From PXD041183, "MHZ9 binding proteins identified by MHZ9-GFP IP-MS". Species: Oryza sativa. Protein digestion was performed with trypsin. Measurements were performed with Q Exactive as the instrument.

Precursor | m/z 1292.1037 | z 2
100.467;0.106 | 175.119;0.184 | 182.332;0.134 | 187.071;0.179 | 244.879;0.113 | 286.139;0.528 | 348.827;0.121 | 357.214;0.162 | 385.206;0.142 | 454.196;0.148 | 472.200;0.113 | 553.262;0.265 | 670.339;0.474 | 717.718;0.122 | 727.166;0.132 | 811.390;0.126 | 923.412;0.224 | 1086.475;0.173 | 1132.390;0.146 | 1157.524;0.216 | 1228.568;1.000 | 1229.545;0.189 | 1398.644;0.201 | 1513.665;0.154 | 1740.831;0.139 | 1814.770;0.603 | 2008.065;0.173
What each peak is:
ion	m/z
y1	175.119
internal EG	187.071
b3	286.139
a4	357.214
b4	385.206
b6-H2O	553.262
b7	670.339
y8	923.412
y9	1086.475
y10	1157.524
y11	1228.568
y13	1398.644
y14	1513.665
y16	1814.770
Top hit: VEGVGEVVWDDAVAAYAENYAAER, probable, 90%
Modified residues: none
Formula: C114H167N29O40
Calculated monoisotopic mass: 2582.1925 Da
Mass error: +0.1 ppm
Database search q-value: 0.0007
Order not shown by the fragments: V1-G3, G5-V7, W9-D10, A12-V13, A17-E23